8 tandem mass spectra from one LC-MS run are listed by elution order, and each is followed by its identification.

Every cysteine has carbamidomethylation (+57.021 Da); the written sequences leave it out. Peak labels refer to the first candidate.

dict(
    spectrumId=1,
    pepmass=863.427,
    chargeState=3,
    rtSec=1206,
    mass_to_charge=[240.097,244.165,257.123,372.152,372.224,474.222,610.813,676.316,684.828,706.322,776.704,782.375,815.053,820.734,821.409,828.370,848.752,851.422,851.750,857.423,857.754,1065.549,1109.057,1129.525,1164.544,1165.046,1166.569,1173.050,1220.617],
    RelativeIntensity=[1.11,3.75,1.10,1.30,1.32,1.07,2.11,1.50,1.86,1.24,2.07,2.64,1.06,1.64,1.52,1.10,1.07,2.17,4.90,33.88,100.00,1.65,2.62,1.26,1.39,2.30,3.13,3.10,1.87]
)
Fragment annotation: y2+ at 244.17, y4+ at 372.22, y12+ at 1220.62, y12++ at 610.81, y20++ at 1065.55, y21++ at 1109.06, y22++ at 1166.57, y23+++ at 820.73, b2+ at 257.12, b3+ at 372.15, b12++ at 684.83, b22++ at 1173.05, b2-NH3+ at 240.10, b12-NH3++ at 676.32, b22-NH3++ at 1164.54, prec-H2O+++ at 857.42, prec-NH3+++ at 857.75, b22-NH3++ 13C at 1165.05
Candidate peptides:
- QQDSPKERSPQSPGGNICHLGAPK (0.90)

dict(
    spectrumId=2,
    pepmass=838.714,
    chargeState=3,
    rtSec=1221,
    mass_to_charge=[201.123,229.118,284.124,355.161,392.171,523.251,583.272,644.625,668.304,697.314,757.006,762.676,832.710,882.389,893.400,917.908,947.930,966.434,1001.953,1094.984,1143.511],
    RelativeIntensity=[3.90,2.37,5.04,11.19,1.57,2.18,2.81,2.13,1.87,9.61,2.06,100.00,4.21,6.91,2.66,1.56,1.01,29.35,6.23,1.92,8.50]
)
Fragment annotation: y3+ at 392.17, y12++ at 697.31, y16++ at 882.39, y17++ at 917.91, y18++ at 966.43, y19++ at 1001.95, y21++ at 1094.98, y22++ at 1143.51, y22+++ at 762.68, b2+ at 229.12, b6+ at 583.27, a2+ at 201.12, prec-H2O+++ at 832.71, internal PGE at 284.12, internal PGEA at 355.16, internal PGEAPA at 523.25
Candidate peptides:
- EVPGEAPAPSADPARPHACPDCGR (0.90)

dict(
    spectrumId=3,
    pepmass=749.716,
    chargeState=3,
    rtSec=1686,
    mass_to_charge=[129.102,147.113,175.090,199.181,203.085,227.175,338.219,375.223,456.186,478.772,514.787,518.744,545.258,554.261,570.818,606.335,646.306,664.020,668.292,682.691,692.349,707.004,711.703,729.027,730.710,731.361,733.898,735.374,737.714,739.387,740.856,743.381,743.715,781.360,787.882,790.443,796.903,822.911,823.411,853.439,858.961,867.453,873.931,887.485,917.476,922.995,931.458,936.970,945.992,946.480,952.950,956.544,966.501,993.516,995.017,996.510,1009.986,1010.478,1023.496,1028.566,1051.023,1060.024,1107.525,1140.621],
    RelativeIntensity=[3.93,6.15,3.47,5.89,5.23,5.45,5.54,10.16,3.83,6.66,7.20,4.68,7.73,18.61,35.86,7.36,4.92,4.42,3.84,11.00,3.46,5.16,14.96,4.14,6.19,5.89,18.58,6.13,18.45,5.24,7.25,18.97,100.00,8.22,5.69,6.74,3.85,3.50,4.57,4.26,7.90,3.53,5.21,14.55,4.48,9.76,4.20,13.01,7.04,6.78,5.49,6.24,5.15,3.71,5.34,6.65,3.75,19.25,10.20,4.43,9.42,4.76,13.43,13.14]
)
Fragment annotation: y1+ at 147.11, y3+ at 375.22, y8+ at 956.54, y8++ at 478.77, y10+ at 1140.62, y10++ at 570.82, y11++ at 606.34, y14++ at 733.90, y15++ at 790.44, y16++ at 858.96, y17++ at 887.49, y18++ at 923.00, y19++ at 966.50, y20++ at 995.02, y21+++ at 682.69, y22+++ at 711.70, y23+++ at 730.71, b10+ at 781.36, b13++ at 518.74, b14+ at 1107.53, b14++ at 554.26, b16++ at 646.31, b19++ at 822.91, b21++ at 936.97, b22++ at 993.52, b23++ at 1051.02, y1-H2O+ at 129.10, b7-H2O+ at 456.19, b14-H2O++ at 545.26, prec-H2O+++ at 743.72, b19++ 13C at 823.41
Candidate peptides:
- GGSGGSAGHLPSAAPSPQKLDLDK (0.99)

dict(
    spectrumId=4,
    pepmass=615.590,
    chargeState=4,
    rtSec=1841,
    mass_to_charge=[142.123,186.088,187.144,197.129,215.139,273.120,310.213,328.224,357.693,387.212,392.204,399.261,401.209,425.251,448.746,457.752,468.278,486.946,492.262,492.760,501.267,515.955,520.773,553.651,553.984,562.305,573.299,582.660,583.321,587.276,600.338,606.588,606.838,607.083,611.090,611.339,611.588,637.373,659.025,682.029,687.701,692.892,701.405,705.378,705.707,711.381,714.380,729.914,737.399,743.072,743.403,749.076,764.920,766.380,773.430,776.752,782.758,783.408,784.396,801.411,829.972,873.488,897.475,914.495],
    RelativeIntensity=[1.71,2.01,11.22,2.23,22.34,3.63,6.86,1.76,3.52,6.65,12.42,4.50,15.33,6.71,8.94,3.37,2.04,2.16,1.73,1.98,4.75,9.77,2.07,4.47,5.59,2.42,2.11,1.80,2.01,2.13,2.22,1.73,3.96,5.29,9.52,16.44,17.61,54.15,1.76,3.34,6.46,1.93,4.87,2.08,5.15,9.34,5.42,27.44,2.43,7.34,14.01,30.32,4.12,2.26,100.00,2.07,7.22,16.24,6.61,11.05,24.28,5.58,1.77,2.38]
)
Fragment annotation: y8++ at 468.28, y11++ at 637.37, y11+++ at 425.25, y12++ at 701.41, y13++ at 729.91, y13+++ at 486.95, y14++ at 773.43, y14+++ at 515.96, y15++ at 829.97, y15+++ at 553.65, y16++ at 873.49, y16+++ at 582.66, y19+++ at 687.70, y20+++ at 711.38, y21+++ at 749.08, y22+++ at 782.76, b2+ at 215.14, b3+ at 328.22, b4+ at 399.26, b6+ at 600.34, b7+ at 714.38, b8+ at 801.41, b9+ at 914.50, y12-NH3++ at 692.89, y14-NH3++ at 764.92, b2-H2O+ at 197.13, b3-H2O+ at 310.21, b8-H2O+ at 783.41, b9-NH3+ at 897.48, a2+ at 187.14, prec-H2O++++ at 611.09, prec-NH3++++ at 611.34, internal GQ at 186.09, internal ASN at 273.12, y15+++ 13C at 553.98, prec-NH3++++ 13C at 611.59
Candidate peptides:
- ITLASNNSLSGQPLQHPLRSPTK (0.99)

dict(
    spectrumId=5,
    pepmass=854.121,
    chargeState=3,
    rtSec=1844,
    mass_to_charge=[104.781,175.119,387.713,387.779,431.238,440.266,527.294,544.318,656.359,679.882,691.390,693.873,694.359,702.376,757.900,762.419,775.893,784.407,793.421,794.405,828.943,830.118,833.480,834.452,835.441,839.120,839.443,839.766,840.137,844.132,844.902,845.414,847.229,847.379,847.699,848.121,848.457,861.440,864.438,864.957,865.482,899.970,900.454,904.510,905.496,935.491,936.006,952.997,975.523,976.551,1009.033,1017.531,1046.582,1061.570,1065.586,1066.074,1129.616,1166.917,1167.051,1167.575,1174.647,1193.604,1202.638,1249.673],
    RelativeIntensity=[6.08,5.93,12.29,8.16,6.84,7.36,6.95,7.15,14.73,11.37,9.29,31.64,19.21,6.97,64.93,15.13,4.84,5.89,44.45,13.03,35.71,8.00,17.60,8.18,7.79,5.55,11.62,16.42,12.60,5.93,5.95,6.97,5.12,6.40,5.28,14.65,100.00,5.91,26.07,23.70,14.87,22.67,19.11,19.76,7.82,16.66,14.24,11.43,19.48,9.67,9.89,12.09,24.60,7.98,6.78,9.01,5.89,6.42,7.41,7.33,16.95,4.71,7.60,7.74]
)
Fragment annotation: y1+ at 175.12, y3+ at 431.24, y4+ at 544.32, y5+ at 691.39, y6+ at 762.42, y8+ at 904.51, y9+ at 975.52, y10+ at 1046.58, y11+ at 1174.65, y12++ at 656.36, y14++ at 784.41, y18++ at 1017.53, y22++ at 1202.64, b4+ at 440.27, b5+ at 527.29, b8+ at 865.48, b11+ at 1249.67, b12++ at 693.87, b13++ at 757.90, b14++ at 793.42, b15++ at 828.94, b16++ at 864.44, b17++ at 899.97, b18++ at 935.49, b19++ at 1009.03, b22++ at 1193.60, y14-NH3++ at 775.89, prec-H2O+++ at 848.12, prec-NH3+++ at 848.46
Candidate peptides:
- RSPVSPQLQQQHQAAAAAFLQQR (0.99)

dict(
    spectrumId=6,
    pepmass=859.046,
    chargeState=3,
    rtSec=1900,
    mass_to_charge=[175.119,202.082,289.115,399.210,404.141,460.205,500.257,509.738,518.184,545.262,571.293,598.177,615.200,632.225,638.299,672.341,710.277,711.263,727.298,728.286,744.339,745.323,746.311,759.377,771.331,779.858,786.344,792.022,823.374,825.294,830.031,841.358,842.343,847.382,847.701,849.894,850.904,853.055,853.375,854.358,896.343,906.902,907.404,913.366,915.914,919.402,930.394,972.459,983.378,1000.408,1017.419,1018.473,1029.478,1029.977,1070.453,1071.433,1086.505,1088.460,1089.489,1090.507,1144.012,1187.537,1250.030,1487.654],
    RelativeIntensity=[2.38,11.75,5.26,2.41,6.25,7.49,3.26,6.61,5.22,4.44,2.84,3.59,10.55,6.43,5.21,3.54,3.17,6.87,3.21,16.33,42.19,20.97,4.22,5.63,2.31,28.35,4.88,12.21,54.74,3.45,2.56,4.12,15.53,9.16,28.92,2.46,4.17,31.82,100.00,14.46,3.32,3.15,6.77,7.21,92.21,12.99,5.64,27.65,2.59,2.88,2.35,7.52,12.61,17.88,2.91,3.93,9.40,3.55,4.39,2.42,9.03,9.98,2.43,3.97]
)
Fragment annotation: y1+ at 175.12, y3+ at 399.21, y4+ at 500.26, y5+ at 571.29, y6+ at 672.34, y7+ at 759.38, y8+ at 919.40, y8++ at 460.21, y9+ at 1018.47, y9++ at 509.74, y10++ at 545.26, y11++ at 638.30, y13+ at 1487.65, y13++ at 744.34, y14++ at 779.86, y15++ at 823.37, y17++ at 915.91, y18++ at 972.46, y19++ at 1029.48, y20++ at 1086.51, y21++ at 1144.01, y22++ at 1187.54, y22+++ at 792.02, y23+++ at 830.03, b2+ at 202.08, b3+ at 289.12, b4+ at 404.14, b5+ at 518.18, b6+ at 632.23, b7+ at 745.32, b9+ at 930.39, b10+ at 1017.42, b11+ at 1088.46, y16-H2O++ at 849.89, y17-H2O++ at 906.90, y17-NH3++ at 907.40, b6-NH3+ at 615.20, b7-H2O+ at 727.30, b7-NH3+ at 728.29, b9-NH3+ at 913.37, b10-NH3+ at 1000.41, b11-H2O+ at 1070.45, b11-NH3+ at 1071.43, prec-H2O+++ at 853.06, prec-NH3+++ at 853.38, y19++ 13C at 1029.98
Candidate peptides:
- SNSDNNLNASAPDWAVCSTATSHR (0.99)

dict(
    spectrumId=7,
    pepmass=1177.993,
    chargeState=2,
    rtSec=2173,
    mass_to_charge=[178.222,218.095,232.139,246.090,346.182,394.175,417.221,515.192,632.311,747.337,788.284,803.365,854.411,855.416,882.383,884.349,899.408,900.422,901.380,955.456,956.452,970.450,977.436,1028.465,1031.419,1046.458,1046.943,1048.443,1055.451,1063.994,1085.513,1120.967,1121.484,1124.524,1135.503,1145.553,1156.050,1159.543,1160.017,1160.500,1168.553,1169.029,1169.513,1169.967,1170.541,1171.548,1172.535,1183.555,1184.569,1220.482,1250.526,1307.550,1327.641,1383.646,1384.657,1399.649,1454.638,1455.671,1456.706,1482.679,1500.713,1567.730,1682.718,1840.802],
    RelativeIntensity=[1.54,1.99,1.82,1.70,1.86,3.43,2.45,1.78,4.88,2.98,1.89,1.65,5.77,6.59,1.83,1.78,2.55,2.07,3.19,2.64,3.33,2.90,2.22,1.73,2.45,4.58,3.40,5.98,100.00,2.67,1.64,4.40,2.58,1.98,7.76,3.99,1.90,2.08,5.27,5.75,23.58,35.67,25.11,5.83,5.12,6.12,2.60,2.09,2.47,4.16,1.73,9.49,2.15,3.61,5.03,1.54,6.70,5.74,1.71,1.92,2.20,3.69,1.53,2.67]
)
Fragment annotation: y2+ at 232.14, y3+ at 346.18, y4+ at 417.22, y7+ at 632.31, y8+ at 747.34, y10+ at 977.44, y12+ at 1135.50, y13+ at 1250.53, y14+ at 1307.55, y15+ at 1454.64, y17+ at 1682.72, y19+ at 1840.80, y22++ at 1055.45, y23++ at 1120.97, b2+ at 246.09, b5+ at 515.19, b8+ at 788.28, b9+ at 901.38, b10+ at 1048.44, b12+ at 1220.48, y22-H2O++ at 1046.46, y22-NH3++ at 1046.94, b9-NH3+ at 884.35, b10-NH3+ at 1031.42, a2+ at 218.10
Candidate peptides:
- NMPGDSADLFGDGTTEDGSAANGR (0.99)

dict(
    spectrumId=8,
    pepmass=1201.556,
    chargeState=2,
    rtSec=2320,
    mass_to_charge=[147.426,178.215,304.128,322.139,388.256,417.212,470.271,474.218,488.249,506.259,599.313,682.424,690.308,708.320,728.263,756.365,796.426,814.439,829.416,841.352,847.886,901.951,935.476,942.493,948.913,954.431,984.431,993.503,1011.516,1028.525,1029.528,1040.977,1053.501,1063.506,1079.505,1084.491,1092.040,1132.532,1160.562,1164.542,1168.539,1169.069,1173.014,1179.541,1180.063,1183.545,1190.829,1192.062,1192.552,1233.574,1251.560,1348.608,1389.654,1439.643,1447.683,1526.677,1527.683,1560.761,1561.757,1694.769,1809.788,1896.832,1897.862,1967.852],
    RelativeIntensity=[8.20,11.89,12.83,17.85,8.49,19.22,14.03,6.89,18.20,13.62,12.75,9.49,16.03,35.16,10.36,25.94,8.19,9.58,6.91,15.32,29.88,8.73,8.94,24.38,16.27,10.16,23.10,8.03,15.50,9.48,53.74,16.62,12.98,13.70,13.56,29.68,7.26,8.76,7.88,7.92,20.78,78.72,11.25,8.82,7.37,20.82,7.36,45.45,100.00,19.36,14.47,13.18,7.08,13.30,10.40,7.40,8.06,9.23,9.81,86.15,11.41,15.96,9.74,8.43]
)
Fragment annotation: y4+ at 470.27, y5+ at 599.31, y9+ at 1164.54, y10+ at 1251.56, y12+ at 1439.64, y13+ at 1526.68, y15+ at 1694.77, y15++ at 847.89, y16+ at 1809.79, y17+ at 1896.83, y17++ at 948.91, y18+ at 1967.85, y18++ at 984.43, y19++ at 1040.98, y20++ at 1084.49, b3+ at 322.14, b5+ at 506.26, b7+ at 708.32, b3-H2O+ at 304.13, b4-H2O+ at 417.21, b5-H2O+ at 488.25, b7-H2O+ at 690.31, y13+ 13C at 1527.68
Candidate peptides:
- SFSIASDPASSTSCYLEEHVSK (0.90)

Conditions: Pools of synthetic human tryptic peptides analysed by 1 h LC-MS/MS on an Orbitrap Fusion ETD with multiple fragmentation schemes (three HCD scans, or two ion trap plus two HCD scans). Sample details: run type: standard. The fragmentation method was HCD. Sample: chemically synthesised peptides.